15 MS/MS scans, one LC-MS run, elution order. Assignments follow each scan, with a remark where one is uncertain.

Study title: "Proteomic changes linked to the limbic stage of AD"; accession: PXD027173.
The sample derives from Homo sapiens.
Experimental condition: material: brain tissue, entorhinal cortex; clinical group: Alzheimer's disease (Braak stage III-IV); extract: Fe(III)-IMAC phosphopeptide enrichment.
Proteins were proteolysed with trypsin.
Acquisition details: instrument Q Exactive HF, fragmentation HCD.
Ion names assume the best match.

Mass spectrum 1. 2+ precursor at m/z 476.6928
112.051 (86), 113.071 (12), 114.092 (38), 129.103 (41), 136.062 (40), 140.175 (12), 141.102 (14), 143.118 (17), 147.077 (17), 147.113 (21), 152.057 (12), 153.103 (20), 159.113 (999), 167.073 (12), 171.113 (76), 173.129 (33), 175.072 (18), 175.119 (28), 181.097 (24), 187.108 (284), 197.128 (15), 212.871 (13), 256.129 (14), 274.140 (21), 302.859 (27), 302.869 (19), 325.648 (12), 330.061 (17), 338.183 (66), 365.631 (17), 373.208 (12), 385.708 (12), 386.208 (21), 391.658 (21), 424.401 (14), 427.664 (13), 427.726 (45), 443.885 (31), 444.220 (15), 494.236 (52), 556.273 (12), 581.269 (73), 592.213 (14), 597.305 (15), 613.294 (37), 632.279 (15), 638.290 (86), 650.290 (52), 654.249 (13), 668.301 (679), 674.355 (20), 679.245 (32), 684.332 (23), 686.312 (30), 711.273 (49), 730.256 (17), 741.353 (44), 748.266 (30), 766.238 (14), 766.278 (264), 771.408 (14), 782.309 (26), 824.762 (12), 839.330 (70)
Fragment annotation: 175.119 y1 +R | 338.183 y2 +Y | 592.213 y4 +S(+79.97)S | 679.245 y5 +S | 766.278 y6 +S | 187.108 b2 +SV | 274.140 b3 +S | 494.236 y4-98 | 581.269 y5-98 | 668.301 y6-98 | 748.266 y6-18 | 256.129 b3-18 | 159.113 a2 | 147.077 internal SS-28 | 175.072 internal SS
Rank 1: SVSSS(+79.97)SYR
Probability: 0.55
Also possible: SVSSSS(+79.97)YR, probability 0.40
These differ only in where the modification sits.

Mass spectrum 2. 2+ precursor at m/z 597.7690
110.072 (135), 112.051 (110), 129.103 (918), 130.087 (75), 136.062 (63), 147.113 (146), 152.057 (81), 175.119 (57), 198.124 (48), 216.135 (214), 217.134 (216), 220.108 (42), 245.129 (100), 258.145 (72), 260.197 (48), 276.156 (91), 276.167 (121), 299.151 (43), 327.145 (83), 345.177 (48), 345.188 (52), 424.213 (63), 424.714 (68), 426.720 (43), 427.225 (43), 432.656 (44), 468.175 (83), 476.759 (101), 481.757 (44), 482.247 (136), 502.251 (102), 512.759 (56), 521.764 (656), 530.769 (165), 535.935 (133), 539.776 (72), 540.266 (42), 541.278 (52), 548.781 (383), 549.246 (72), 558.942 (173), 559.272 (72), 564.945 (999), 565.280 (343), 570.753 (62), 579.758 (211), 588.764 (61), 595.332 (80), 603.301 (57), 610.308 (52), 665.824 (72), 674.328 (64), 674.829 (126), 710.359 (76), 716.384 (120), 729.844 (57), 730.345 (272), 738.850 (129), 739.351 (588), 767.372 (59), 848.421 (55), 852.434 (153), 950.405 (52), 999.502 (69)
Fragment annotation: 147.113 y1 +K | 260.197 y2 +L | 950.405 y8 | 549.246 y9(2+) +F | 245.129 b2 +PF | 432.656 b7(2+) | 468.175 b8(2+) +A | 129.103 y1-18 | 130.087 y1-17 | 852.434 y8-98 | 426.720 y8-98(2+) | 999.502 y9-98 | 217.134 a2 | 548.781 precursor-98(2+) | 588.764 precursor-18(2+) | 110.072 immonium H | 427.225 y8-98(2+) iso1
Rank 1: PFSNS(+79.97)HNALK
Probability: 0.70
Also possible: PFS(+79.97)NSHNALK, probability 0.25
These differ only in where the modification sits.

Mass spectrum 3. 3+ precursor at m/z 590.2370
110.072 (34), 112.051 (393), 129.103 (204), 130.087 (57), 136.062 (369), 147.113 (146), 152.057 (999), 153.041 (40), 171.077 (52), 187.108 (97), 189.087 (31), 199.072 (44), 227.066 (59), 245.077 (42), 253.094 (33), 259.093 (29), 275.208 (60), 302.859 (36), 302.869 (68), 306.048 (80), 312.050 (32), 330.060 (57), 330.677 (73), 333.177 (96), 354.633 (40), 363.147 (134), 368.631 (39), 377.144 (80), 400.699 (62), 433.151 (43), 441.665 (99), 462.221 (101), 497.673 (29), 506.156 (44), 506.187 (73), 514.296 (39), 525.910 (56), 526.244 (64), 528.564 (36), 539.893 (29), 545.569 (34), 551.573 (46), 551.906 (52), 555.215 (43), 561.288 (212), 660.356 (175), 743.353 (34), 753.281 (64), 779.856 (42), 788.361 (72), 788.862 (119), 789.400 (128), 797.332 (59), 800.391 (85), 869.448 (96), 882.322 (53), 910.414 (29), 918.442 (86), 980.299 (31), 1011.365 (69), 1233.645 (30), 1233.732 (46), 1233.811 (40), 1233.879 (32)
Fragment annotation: 147.113 y1 +K | 333.177 y3 +GE | 462.221 y4 +E | 561.288 y5 +V | 660.356 y6 +V | 789.400 y7 +E | 918.442 y8 +E | 253.094 b2 +DH | 555.215 b5 +SSQ | 980.299 b8 +S(+79.97)EE | 129.103 y1-18 | 130.087 y1-17 | 753.281 b7-98 | 377.144 b7-98(2+) | 882.322 b8-98 | 441.665 b8-98(2+) | 1011.365 b9-98 | 506.187 b9-98(2+) | 110.072 immonium H
Rank 1: DHSSQS(+79.97)EEEVVEGEK
Probability: 0.85
Also possible: DHSS(+79.97)QSEEEVVEGEK, probability 0.05; DHS(+79.97)SQSEEEVVEGEK, probability 0.05
These differ only in where the modification sits.
Modified residues: phosphorylation on S6
Precursor mass error: +3.1 ppm

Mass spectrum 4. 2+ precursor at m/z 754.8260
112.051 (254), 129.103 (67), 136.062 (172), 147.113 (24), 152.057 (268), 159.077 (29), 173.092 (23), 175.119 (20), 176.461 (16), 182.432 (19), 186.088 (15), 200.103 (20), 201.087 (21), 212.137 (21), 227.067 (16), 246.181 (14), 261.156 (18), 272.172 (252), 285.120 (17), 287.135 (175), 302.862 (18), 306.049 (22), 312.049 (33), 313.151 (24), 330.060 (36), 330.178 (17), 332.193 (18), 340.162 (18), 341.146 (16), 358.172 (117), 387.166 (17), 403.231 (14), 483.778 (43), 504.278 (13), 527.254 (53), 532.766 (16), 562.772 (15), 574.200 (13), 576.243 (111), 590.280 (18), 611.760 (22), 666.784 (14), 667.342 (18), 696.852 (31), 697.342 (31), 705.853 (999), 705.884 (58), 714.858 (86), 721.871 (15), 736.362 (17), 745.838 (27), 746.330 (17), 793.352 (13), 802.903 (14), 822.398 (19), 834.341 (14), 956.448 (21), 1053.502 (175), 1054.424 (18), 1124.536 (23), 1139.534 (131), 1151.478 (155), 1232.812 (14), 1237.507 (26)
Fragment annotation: 147.113 y1 +K | 261.156 y2 +N | 332.193 y3 +A | 403.231 y4 +A | 504.278 y5 +T | 667.342 y6 +Y | 834.341 y7 +S(+79.97) | 1054.424 y9 +GY | 1151.478 y10 +P | 576.243 y10(2+) | 611.760 y11(2+) +A | 159.077 b2 +TG | 287.135 b3 +Q | 358.172 b4 +A | 129.103 y1-18 | 736.362 y7-98 | 956.448 y9-98 | 1053.502 y10-98 | 527.254 y10-98(2+) | 1124.536 y11-98 | 562.772 y11-98(2+) | 666.784 y12-18(2+) | 340.162 b4-18 | 341.146 b4-17 | 330.178 a4
Rank 1: TGQAPGYS(+79.97)YTAANK
Probability: 0.99
Modified residues: phosphorylation on S8
Precursor mass error: +2.0 ppm

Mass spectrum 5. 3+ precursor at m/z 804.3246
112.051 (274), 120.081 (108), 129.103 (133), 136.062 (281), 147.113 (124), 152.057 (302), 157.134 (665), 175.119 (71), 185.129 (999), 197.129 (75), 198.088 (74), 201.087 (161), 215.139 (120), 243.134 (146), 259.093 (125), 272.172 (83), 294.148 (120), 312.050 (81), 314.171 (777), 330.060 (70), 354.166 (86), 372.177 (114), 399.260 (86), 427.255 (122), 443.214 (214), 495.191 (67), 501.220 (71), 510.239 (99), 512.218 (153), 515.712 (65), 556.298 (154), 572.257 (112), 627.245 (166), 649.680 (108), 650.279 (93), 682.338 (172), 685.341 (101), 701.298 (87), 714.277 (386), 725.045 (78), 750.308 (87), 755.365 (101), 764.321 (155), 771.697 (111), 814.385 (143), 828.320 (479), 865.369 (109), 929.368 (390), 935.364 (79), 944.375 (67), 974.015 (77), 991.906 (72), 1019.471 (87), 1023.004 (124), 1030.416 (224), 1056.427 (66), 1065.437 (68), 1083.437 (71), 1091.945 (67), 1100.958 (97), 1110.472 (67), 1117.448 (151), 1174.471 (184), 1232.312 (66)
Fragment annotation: no ion series assigned
Rank 1: none found

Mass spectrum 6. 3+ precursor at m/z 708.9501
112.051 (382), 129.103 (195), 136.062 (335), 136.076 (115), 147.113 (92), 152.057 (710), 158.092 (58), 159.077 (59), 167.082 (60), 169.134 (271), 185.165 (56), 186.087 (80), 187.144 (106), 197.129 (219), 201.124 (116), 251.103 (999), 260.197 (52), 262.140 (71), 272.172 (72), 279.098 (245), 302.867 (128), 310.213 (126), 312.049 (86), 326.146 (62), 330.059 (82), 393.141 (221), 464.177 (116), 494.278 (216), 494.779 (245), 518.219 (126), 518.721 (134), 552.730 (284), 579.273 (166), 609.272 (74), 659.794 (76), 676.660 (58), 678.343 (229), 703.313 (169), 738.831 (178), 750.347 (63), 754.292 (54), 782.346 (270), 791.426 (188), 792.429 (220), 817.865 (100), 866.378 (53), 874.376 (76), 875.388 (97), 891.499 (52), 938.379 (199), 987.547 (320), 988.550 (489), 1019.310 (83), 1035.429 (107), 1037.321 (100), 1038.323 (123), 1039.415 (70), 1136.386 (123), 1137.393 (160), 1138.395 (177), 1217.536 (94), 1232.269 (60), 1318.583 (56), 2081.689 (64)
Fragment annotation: 147.113 y1 +K | 262.140 y2 +D | 754.292 y6 | 938.379 y8 +PS | 1035.429 y9 +P | 518.219 y9(2+) | 279.098 b2 +DY | 393.141 b3 +N | 464.177 b4 +A | 129.103 y1-18 | 874.376 y8-64 | 552.730 y10-98(2+) | 1217.536 y11-98 | 609.272 y11-98(2+) | 1318.583 y12-98 | 659.794 y12-98(2+) | 703.313 y13-98(2+) | 738.831 y14-98(2+) | 782.346 y15-98(2+) | 817.865 y16-98(2+) | 251.103 a2 | 136.076 immonium Y | 518.721 y9(2+) iso1
Rank 1: DYNASASTIS(+79.97)PPSSM(+15.99)EEDK
Probability: 0.99
Modified residues: phosphorylation on S10 and oxidation on M15
Precursor mass error: +2.0 ppm

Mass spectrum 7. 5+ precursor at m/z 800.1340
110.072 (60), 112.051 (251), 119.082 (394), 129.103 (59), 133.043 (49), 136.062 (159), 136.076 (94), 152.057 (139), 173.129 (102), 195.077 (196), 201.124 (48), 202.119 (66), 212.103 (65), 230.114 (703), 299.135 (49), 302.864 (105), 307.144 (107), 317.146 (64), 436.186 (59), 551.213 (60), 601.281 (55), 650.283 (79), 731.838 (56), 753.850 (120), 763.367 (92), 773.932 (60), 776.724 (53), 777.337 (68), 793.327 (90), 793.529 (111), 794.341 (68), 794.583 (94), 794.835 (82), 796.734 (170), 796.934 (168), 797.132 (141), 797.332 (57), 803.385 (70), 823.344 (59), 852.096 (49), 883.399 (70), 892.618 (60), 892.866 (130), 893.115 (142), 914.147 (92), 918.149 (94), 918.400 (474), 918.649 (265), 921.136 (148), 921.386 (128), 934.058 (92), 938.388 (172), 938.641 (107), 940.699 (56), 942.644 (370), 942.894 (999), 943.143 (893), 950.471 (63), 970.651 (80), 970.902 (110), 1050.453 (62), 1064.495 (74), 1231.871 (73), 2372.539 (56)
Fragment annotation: no ion series assigned
Rank 1: no peptide assigned

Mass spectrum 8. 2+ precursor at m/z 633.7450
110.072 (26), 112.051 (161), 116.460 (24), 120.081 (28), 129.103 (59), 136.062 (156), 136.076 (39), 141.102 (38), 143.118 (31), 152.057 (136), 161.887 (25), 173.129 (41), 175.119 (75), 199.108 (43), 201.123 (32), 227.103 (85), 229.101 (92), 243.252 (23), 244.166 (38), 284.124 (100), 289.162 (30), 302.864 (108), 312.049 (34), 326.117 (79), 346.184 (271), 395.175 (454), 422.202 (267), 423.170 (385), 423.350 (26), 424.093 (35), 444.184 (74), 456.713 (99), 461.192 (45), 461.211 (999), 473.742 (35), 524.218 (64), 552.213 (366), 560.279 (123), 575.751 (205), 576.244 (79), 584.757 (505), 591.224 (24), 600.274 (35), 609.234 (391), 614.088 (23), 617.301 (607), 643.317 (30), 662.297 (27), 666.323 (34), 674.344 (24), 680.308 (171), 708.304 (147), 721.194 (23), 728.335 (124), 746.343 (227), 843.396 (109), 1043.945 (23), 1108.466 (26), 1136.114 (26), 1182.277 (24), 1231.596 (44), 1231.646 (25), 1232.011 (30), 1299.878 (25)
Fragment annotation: no ion series assigned
Rank 1: no confident match

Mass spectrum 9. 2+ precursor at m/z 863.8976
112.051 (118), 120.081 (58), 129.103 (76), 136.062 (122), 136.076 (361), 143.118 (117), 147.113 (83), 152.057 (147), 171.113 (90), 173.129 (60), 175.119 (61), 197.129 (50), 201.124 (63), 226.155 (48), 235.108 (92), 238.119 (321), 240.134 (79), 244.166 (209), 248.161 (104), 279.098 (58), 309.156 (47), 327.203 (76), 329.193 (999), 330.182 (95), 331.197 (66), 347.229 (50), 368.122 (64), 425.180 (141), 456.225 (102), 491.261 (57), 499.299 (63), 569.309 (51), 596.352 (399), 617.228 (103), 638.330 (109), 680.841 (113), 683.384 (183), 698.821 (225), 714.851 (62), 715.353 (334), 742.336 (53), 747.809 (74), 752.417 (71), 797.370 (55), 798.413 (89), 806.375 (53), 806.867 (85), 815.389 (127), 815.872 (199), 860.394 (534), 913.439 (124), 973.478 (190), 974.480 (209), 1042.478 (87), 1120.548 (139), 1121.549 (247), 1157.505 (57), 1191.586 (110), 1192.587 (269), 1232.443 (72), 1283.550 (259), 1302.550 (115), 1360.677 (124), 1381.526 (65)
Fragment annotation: 147.113 y1 +K | 331.197 y3 +PS | 860.394 y8 | 973.478 y9 +L | 1120.548 y10 +F | 1191.586 y11 +A | 201.124 b2 +LS | 368.122 b3 +S(+79.97) | 129.103 y1-18 | 714.851 y14-98(2+) | 173.129 a2 | 120.081 immonium F | 974.480 y9 iso1
Rank 1: LSS(+79.97)PAAFLPAC(+57.02)NSPSK
Probability: 0.90
Also possible: LSS(+79.97)PAAFLPAC(+57.02)NSSPK, probability 0.05
These differ by one swap of neighbours.
Modified residues: phosphorylation on S3 and carbamidomethylation on C11
Precursor mass error: +0.5 ppm

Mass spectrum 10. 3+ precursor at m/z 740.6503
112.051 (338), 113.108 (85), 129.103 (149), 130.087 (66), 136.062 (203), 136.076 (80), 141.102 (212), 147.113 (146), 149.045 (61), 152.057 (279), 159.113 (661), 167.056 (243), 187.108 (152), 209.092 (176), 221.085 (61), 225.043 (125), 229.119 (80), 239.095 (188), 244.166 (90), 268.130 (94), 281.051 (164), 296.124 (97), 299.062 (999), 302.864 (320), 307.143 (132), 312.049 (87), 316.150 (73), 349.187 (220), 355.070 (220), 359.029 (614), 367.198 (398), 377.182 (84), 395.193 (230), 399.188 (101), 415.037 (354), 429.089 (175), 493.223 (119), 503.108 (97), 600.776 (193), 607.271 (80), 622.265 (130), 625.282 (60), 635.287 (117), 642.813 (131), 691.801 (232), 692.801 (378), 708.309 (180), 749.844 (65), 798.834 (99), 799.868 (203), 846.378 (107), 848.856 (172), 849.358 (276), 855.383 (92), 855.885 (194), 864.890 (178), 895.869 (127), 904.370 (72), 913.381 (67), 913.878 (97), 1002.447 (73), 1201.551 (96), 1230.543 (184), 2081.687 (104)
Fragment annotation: 147.113 y1 +K | 307.143 y2 +C(+57.02) | 493.223 y3 +W | 622.265 y4 +E | 1002.447 y8 | 600.776 y10(2+) +PT | 848.856 y14(2+) | 913.381 y15(2+) +E | 209.092 b2 +(-17.03)-QP | 296.124 b3 +S | 395.193 b4 +V | 625.282 b6 +ET | 129.103 y1-18 | 130.087 y1-17 | 635.287 y11-98(2+) | 692.801 y12-98(2+) | 799.868 y14-98(2+) | 904.370 y15-18(2+) | 377.182 b4-18 | 607.271 b6-18 | 268.130 a3 | 367.198 a4 | 316.150 internal SVE | 849.358 y14(2+) iso1 | 913.878 y15(2+) iso1
Rank 1: (-17.03)-QPSVETLDS(+79.97)PTGSHVEWC(+57.02)K
Probability: 0.98
Modified residues: cyclisation to pyroglutamate on the N-terminus, phosphorylation on S9 and carbamidomethylation on C18
Precursor mass error: +2.2 ppm

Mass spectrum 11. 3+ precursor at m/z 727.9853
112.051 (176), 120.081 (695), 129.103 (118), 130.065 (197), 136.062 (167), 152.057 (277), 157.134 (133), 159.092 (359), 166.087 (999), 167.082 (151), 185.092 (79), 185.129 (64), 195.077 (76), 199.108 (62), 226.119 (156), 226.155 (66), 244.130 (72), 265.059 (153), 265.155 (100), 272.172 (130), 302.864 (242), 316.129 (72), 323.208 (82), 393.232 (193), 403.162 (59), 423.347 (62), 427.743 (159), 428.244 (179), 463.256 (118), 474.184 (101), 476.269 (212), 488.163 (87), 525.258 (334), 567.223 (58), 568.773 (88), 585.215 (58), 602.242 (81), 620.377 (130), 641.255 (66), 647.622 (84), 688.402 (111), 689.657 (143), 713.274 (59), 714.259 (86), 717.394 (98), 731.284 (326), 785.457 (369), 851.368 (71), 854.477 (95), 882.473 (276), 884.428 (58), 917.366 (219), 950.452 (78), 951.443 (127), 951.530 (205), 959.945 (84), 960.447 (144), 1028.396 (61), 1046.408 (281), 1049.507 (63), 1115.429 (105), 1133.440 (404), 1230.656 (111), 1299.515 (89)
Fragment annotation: no ion series assigned
Rank 1: not identified

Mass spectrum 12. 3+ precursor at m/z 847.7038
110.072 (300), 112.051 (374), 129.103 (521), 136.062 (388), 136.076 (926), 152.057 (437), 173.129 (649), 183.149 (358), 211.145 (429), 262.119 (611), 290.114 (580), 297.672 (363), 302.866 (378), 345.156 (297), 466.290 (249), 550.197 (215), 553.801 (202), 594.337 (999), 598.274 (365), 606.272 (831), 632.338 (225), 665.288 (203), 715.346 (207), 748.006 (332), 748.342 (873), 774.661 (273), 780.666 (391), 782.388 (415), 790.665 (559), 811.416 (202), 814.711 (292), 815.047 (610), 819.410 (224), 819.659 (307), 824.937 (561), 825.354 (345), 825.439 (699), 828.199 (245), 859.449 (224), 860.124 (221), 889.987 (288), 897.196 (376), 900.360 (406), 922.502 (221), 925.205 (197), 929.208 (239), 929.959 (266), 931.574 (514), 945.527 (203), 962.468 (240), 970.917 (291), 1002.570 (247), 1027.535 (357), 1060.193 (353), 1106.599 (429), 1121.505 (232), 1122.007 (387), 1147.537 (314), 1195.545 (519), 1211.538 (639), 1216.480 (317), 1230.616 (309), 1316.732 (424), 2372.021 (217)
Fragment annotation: no ion series assigned
Rank 1: no peptide assigned

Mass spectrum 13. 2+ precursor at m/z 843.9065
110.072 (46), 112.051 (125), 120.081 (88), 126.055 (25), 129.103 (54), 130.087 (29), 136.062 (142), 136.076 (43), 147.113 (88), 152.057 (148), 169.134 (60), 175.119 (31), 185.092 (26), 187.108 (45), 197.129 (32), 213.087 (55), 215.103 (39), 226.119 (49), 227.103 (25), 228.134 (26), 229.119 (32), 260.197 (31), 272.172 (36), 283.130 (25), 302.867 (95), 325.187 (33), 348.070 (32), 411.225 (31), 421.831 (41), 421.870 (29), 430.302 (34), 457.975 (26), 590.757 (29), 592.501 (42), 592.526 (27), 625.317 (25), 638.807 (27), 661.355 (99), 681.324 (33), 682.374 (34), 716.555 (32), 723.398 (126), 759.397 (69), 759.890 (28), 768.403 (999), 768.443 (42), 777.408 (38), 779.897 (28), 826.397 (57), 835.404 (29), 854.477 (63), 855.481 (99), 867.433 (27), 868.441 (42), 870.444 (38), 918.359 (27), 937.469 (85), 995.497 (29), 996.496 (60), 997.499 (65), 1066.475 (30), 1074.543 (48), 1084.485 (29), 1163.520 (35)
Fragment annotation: no ion series assigned
Rank 1: no peptide assigned

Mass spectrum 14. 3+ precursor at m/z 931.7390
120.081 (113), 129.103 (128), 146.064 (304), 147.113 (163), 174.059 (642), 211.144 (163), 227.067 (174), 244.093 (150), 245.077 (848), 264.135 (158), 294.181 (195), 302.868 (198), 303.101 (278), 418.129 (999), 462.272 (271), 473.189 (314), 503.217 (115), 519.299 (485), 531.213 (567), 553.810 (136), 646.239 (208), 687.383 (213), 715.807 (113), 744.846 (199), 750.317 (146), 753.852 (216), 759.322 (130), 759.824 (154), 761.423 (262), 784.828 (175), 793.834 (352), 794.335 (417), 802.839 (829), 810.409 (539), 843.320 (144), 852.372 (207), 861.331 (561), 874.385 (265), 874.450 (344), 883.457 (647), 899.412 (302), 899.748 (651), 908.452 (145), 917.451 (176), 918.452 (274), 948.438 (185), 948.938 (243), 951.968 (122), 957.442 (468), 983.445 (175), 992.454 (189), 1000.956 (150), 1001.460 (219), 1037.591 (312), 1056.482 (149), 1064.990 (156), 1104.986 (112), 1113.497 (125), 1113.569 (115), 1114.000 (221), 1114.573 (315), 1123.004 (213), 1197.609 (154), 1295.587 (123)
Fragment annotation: no ion series assigned
Rank 1: none found

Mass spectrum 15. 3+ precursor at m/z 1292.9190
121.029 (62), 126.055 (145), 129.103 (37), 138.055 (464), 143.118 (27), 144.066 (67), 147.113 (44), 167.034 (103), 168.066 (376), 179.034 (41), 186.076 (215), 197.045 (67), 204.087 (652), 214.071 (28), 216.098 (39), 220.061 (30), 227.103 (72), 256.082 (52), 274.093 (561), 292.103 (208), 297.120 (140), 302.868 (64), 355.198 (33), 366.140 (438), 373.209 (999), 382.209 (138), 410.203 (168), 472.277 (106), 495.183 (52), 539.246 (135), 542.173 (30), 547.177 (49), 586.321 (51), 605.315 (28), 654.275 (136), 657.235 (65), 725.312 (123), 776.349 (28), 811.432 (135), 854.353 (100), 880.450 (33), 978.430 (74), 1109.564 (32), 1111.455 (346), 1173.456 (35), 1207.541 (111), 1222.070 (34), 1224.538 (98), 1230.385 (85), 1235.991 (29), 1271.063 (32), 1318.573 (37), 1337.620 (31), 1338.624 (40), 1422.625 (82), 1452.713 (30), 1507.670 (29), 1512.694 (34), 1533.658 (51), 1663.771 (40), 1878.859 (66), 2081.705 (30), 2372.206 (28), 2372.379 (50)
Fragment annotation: 147.113 y1 +K | 373.209 y3 +PE | 472.277 y4 +V | 586.321 y5 +N | 811.432 y7 +PQ | 978.430 y8 +S(+79.97) | 1207.541 y10 +TQ | 1422.625 y12 +SQ | 1663.771 y14 +IQ | 1878.859 y16 +SQ | 297.120 b3 +(-17.03)-QQG | 410.203 b4 +L | 539.246 b5 +E | 654.275 b6 +D | 725.312 b7 +A | 854.353 b8 +E | 1111.455 b10 +QE | 1224.538 b11 +L | 1337.620 b12 +L | 129.103 y1-18 | 355.198 y3-18 | 880.450 y8-98 | 1109.564 y10-98 | 1318.573 y11-17 | 1452.713 y13-98 | 1533.658 y13-17 | 382.209 a4 | 216.098 internal SQ | 227.103 internal PE | 1338.624 b12 iso1
Rank 1: (-17.03)-QQGLEDAEQELLSDDASSVSQIQSQTQS(+79.97)PQNVPEK
Probability: 0.99
Modified residues: cyclisation to pyroglutamate on the N-terminus and phosphorylation on S28
Precursor mass error: +3.3 ppm